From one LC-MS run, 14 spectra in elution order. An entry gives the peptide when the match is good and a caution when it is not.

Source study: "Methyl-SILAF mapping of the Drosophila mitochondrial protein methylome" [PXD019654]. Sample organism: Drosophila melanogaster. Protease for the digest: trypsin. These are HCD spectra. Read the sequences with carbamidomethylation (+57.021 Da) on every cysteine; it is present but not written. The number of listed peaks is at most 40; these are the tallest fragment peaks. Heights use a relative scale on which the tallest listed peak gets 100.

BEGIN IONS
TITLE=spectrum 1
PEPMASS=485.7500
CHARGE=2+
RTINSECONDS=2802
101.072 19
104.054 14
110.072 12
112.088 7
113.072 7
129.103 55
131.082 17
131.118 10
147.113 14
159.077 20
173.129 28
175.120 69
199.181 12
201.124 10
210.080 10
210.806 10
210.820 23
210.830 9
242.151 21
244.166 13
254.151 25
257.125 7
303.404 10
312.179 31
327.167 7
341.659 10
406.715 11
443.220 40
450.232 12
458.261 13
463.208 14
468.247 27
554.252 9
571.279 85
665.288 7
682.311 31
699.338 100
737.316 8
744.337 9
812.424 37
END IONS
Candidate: ASLQQMHR
Certainty: secure, 99%
Formula: C39H67N15O12S; Calculated monoisotopic mass: 969.4814 Da; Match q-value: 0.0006
Peak identities:
* 101.072 = imm Q
* 104.054 = imm M
* 110.072 = imm H
* 112.088 = imm R-NH3
* 131.082 = a2
* 159.077 = b2
* 173.129 = internal SL-CO
* 175.120 = y1
* 201.124 = internal SL
* 242.151 = internal LQ
* 244.166 = a3
* 254.151 = b3-H2O
* 257.125 = internal QQ
* 312.179 = y2
* 341.659 = y5-NH3 2+
* 406.715 = y6 2+
* 443.220 = y3
* 450.232 = y7 2+
* 554.252 = y4-NH3
* 571.279 = y4
* 682.311 = y5-NH3
* 699.338 = y5
* 812.424 = y6

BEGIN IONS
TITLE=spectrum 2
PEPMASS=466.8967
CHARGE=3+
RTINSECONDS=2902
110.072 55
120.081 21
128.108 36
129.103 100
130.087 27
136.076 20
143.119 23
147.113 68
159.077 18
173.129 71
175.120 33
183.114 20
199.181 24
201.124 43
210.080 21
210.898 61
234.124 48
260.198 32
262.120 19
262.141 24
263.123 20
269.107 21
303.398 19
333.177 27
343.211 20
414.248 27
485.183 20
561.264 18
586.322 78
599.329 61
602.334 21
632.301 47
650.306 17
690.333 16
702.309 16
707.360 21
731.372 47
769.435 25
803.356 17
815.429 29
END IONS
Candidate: VTDMHTQPGVADK
Certainty: secure, 99%
Formula: C58H95N17O21S; Calculated monoisotopic mass: 1397.6609 Da; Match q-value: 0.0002
Peak identities:
* 110.072 = imm H
* 129.103 = y1-H2O
* 130.087 = y1-NH3
* 147.113 = y1
* 173.129 = a2
* 183.114 = b2-H2O
* 201.124 = b2
* 262.141 = y2
* 333.177 = y3
* 485.183 = internal TDMH
* 586.322 = y6
* 650.306 = y12 2+
* 815.429 = y8

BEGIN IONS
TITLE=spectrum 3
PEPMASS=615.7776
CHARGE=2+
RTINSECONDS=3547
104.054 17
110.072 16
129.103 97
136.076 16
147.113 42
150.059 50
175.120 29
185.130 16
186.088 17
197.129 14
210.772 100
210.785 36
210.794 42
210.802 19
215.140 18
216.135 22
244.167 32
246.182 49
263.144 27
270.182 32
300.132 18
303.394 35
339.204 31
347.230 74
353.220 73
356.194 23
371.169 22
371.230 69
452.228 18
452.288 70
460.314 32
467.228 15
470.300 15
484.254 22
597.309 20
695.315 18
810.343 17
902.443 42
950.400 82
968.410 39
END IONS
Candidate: SVHQQDDGTIM
Certainty: secure, 99%
Formula: C49H79N15O20S; Calculated monoisotopic mass: 1229.5347 Da; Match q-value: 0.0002
Peak identities:
* 104.054 = imm M
* 110.072 = imm H
* 150.059 = y1
* 263.144 = y2
* 452.228 = b4
* 695.315 = b6
* 810.343 = b7
* 950.400 = b9-H2O
* 968.410 = b9

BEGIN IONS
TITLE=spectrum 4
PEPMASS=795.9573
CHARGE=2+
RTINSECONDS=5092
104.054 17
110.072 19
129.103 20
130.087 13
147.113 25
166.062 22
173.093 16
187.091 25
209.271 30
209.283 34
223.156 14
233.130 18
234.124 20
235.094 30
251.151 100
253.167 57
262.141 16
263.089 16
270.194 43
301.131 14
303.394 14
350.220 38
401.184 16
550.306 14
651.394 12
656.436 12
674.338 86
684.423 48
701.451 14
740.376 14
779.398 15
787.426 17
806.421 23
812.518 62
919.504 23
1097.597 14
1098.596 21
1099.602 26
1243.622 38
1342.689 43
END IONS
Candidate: LRPAFVKPYGTVTAA
Certainty: favoured, 80%
Peak identities:
* 253.167 = b2-NH3
* 262.141 = y3
* 270.194 = b2
* 350.220 = b3-NH3
* 684.423 = b6
* 779.398 = y8
* 812.518 = b7

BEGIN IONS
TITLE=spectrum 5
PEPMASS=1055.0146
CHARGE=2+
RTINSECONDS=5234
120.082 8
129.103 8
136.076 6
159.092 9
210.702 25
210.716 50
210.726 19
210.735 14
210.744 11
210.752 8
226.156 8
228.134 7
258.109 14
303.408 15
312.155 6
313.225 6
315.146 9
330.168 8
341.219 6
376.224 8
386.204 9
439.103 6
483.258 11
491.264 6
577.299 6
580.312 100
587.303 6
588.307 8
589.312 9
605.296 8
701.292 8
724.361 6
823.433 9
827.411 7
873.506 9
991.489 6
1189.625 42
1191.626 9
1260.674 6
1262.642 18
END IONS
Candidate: WQEQEFAPPATVNKDGYK via the M+1 peak
Certainty: probable, 90%
Formula: C96H138N24O30; Calculated monoisotopic mass: 2107.0011 Da; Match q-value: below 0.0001
Peak identities:
* 120.082 = imm F
* 129.103 = y1-H2O
* 136.076 = imm Y
* 159.092 = imm W
* 315.146 = b2
* 701.292 = b5
* 724.361 = y6
* 823.433 = y7
* 1189.625 = y11
* 1260.674 = y12

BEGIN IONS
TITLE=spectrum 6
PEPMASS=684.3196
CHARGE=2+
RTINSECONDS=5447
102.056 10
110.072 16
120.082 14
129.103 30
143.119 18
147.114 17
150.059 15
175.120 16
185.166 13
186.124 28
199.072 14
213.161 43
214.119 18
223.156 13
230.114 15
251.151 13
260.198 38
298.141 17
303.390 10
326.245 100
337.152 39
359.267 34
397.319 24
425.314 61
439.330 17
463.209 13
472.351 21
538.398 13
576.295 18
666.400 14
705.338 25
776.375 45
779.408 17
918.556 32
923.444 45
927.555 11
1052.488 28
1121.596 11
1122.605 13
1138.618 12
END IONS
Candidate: ESVEFAELCQR
Certainty: secure, 99%
Formula: C57H90N16O21S; Calculated monoisotopic mass: 1366.6187 Da; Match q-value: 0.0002
Peak identities:
* 102.056 = a1
* 120.082 = imm F
* 175.120 = y1
* 199.072 = b2-H2O
* 298.141 = b3-H2O
* 463.209 = y3
* 576.295 = y4
* 705.338 = y5
* 776.375 = y6
* 923.444 = y7
* 1052.488 = y8

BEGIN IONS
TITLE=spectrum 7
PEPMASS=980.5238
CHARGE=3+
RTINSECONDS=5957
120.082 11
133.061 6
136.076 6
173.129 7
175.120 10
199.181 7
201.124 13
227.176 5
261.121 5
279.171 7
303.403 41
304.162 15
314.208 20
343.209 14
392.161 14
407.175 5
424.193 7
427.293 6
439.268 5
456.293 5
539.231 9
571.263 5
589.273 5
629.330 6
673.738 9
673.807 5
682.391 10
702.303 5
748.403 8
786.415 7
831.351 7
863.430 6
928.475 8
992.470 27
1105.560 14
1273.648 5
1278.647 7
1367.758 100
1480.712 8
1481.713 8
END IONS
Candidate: KGGAGVPGAQTANQKLAGGPAIEDYELPAR via the M+3 peak
Certainty: probable, 85%
Formula: C127H206N38O42; Calculated monoisotopic mass: 2935.5152 Da; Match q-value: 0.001
Peak identities:
* 136.076 = imm Y
* 175.120 = y1
* 304.162 = b8-NH3 2+
* 343.209 = y3
* 439.268 = y4-NH3
* 456.293 = y4
* 748.403 = y6
* 786.415 = y15 2+
* 863.430 = y7
* 992.470 = y8
* 1105.560 = y9
* 1273.648 = y11

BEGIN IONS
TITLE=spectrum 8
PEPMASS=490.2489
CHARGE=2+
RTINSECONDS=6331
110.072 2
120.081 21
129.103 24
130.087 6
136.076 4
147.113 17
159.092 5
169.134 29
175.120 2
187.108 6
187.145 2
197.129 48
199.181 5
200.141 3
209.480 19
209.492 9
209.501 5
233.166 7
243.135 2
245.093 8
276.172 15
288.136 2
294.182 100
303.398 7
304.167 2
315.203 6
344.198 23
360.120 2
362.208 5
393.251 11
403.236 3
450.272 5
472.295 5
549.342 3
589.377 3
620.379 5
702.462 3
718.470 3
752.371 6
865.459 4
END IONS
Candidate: D[Dehydrated]FDAVGFVK
Certainty: favoured, 80%
Other possibilities: DFD[Dehydrated]AVGFVK, outside chance, 5%
Peak identities for the leading candidate:
* 120.081 = imm F
* 129.103 = y1-H2O
* 130.087 = y1-NH3
* 147.113 = y1
* 245.093 = b2
* 360.120 = b3
* 393.251 = y3
* 450.272 = y4
* 549.342 = y5
* 620.379 = y6

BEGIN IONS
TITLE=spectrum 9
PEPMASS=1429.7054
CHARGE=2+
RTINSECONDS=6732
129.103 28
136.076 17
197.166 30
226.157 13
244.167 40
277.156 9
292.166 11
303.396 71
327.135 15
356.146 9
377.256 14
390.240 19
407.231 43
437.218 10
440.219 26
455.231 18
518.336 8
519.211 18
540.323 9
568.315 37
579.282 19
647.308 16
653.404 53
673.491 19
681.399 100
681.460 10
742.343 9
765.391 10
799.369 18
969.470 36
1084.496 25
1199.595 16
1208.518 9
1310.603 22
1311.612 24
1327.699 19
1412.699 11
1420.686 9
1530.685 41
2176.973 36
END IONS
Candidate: KYYLLPEEYKPYADDGLGYGDYPK via the M+1 peak
Certainty: probable, 90%
Formula: C136H189N27O41; Calculated monoisotopic mass: 2856.3534 Da; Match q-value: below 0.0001
Peak identities:
* 129.103 = y1-H2O
* 136.076 = imm Y
* 226.157 = y2-H2O
* 244.167 = y2
* 277.156 = internal YL
* 292.166 = b2
* 327.135 = internal YY
* 356.146 = internal PEE
* 390.240 = internal YLL
* 407.231 = y3
* 437.218 = b3-H2O
* 440.219 = internal YYL
* 455.231 = b3
* 519.211 = internal PEEY
* 540.323 = a4
* 568.315 = b4
* 579.282 = y5
* 647.308 = internal PEEYK
* 653.404 = a5
* 681.399 = b5
* 742.343 = y6
* 799.369 = y7
* 969.470 = y9
* 1084.496 = y10
* 1199.595 = b9
* 1327.699 = b10
* 1420.686 = precursor-NH3 2+
* 1530.685 = y14
* 2176.973 = y19

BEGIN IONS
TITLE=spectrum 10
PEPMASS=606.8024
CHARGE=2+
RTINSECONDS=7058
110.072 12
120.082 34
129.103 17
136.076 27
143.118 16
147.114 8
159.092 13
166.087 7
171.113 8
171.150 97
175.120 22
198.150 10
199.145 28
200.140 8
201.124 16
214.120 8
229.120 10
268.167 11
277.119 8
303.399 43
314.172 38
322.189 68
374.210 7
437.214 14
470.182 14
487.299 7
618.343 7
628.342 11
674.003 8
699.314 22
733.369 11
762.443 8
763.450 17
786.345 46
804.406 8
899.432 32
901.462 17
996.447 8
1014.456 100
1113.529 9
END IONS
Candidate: VVDLSFDDFR
Certainty: secure, 99%
Formula: C55H81N13O18; Calculated monoisotopic mass: 1211.5823 Da; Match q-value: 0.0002
Peak identities:
* 120.082 = imm F
* 171.150 = a2
* 175.120 = y1
* 199.145 = b2
* 201.124 = internal LS
* 229.120 = internal DL
* 314.172 = b3
* 322.189 = y2
* 437.214 = y3
* 699.314 = y5
* 786.345 = y6
* 899.432 = y7
* 996.447 = y8-H2O
* 1014.456 = y8
* 1113.529 = y9

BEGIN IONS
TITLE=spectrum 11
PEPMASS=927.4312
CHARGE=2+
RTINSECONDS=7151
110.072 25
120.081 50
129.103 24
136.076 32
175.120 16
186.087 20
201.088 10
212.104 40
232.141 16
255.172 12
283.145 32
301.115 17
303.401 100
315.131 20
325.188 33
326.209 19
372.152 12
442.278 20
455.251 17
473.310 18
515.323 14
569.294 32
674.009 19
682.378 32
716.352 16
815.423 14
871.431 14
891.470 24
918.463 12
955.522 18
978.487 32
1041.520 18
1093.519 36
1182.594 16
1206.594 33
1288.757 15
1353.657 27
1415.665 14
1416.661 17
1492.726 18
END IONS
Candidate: DANAEFLDYVNCPIGR
Certainty: secure, 99%
Formula: C80H120N22O27S; Calculated monoisotopic mass: 1852.8414 Da; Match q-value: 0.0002
Peak identities:
* 120.081 = imm F
* 136.076 = imm Y
* 175.120 = y1
* 232.141 = y2
* 301.115 = b3
* 315.131 = internal NAE
* 372.152 = b4
* 442.278 = y4
* 716.352 = y6
* 815.423 = y7
* 978.487 = y8
* 1093.519 = y9
* 1206.594 = y10
* 1353.657 = y11

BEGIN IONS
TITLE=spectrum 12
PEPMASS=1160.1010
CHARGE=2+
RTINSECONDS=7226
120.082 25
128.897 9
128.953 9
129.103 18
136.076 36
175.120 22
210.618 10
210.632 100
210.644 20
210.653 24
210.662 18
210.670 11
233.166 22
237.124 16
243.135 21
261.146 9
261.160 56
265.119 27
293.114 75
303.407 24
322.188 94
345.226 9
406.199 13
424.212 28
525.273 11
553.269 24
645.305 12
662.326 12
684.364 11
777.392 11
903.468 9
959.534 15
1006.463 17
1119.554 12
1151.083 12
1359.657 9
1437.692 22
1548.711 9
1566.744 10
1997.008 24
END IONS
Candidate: RLNYELGIPTEELQPQDFR via the M+1 peak
Certainty: probable, 90%
Formula: C103H160N28O33; Calculated monoisotopic mass: 2317.1703 Da; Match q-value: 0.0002
Peak identities:
* 120.082 = imm F
* 136.076 = imm Y
* 175.120 = y1
* 322.188 = y2
* 406.199 = internal YEL
* 645.305 = y5-NH3
* 662.326 = y5
* 903.468 = y7
* 959.534 = b8
* 1151.083 = precursor-NH3 2+
* 1359.657 = y11
* 1997.008 = b17

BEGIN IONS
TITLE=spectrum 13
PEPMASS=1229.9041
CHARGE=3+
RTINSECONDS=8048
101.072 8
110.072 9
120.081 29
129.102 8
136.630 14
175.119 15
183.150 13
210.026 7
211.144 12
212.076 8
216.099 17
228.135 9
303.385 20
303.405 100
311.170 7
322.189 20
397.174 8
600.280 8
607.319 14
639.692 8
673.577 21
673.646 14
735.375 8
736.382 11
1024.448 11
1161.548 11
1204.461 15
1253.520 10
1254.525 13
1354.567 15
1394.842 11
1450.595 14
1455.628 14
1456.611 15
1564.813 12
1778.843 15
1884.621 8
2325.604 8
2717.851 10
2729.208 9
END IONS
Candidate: AIHDYMDDQDFVQINTPLLTTNDCEGAGEVFR via the M+3 peak
Certainty: probable, 85%
Formula: C158H238N42O56S2; Calculated monoisotopic mass: 3683.6508 Da; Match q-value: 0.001
Peak identities:
* 101.072 = imm Q
* 110.072 = imm H
* 120.081 = imm F
* 175.119 = y1
* 322.189 = b3
* 600.280 = b5
* 607.319 = y5
* 735.375 = y7
* 736.382 = y7 iso1
* 1024.448 = y9
* 1204.461 = b10
* 1253.520 = y11
* 1254.525 = y11 iso1
* 1354.567 = y12
* 1450.595 = b12
* 1455.628 = y13
* 1778.843 = y16

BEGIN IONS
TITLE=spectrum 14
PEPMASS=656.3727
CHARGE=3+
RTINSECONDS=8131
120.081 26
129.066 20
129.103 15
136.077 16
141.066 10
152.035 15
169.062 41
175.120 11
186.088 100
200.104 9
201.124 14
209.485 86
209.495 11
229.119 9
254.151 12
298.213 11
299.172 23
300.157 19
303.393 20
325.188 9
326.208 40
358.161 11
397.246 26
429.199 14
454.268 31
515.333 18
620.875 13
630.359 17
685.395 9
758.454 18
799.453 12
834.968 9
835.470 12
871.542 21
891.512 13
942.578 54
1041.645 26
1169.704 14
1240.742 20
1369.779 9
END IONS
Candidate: GQLADLEAQVALKDLLNR
Certainty: secure, 99%
Formula: C85H147N25O28; Calculated monoisotopic mass: 1966.0847 Da; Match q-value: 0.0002
Peak identities:
* 169.062 = b2-NH3
* 175.120 = y1
* 186.088 = b2
* 200.104 = internal AQ
* 201.124 = internal DL-CO
* 229.119 = internal DL
* 299.172 = b3
* 300.157 = internal LAD
* 358.161 = internal DLE
* 429.199 = internal ADLE
* 515.333 = y4
* 620.875 = y11 2+
* 630.359 = y5
* 685.395 = y12 2+
* 758.454 = y6
* 799.453 = y14 2+
* 834.968 = y15 2+
* 835.470 = y15 2+ iso1
* 871.542 = y7
* 891.512 = y16 2+
* 942.578 = y8
* 1041.645 = y9
* 1169.704 = y10
* 1240.742 = y11
* 1369.779 = y12